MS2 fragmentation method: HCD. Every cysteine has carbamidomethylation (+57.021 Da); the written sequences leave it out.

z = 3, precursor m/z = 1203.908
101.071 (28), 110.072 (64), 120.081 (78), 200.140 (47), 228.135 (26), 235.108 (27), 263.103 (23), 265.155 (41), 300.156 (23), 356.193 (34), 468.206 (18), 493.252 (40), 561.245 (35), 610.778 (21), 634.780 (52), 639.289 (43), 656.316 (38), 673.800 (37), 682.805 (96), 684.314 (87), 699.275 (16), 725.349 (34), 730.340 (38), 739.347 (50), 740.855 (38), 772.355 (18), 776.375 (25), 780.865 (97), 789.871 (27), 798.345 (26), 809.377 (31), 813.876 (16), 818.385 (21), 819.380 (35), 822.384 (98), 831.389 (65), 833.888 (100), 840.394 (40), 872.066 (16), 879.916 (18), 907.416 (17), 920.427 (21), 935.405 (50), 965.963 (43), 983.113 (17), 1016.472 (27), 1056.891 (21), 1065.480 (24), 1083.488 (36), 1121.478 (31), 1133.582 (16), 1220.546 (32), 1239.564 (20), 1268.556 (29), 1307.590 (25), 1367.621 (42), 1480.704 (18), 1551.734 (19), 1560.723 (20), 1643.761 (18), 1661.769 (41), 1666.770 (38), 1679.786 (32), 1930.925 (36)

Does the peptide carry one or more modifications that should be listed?
No modification to report.

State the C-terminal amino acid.
It is valine (V).

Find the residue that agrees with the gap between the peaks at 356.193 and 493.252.
The separation is 137.059, consistent with histidine (H) at residue mass 137.059.

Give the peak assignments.
101.07 immonium Q; 110.07 immonium H; 120.08 immonium F; 200.14 a2; 228.14 b2; 235.11 internal DF-CO; 263.10 internal DF; 265.16 y2; 300.16 internal TTP; 356.19 b3; 493.25 b4; 610.78 b9²⁺; 639.29 b10²⁺; 656.32 b5; 673.80 b11-H2O²⁺; 682.81 b11²⁺; 699.28 internal PPCTEN; 730.34 b12-H2O²⁺; 739.35 b12²⁺; 780.87 b13-H2O²⁺; 789.87 b13²⁺; 819.38 b6; 831.39 b14-H2O²⁺; 840.39 b14²⁺; 879.92 b15-H2O²⁺; 920.43 b7; 965.96 y16²⁺; 1065.48 b8-H2O; 1083.49 b8; 1133.58 y9; 1220.55 b9; 1307.59 b22²⁺; 1560.72 b13-H2O; 1661.77 b14-H2O; 1679.79 b14; 1930.93 y16

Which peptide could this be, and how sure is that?
NLQHYYTYHGSLTTPPCTENVHWFVLADFV, high, 99%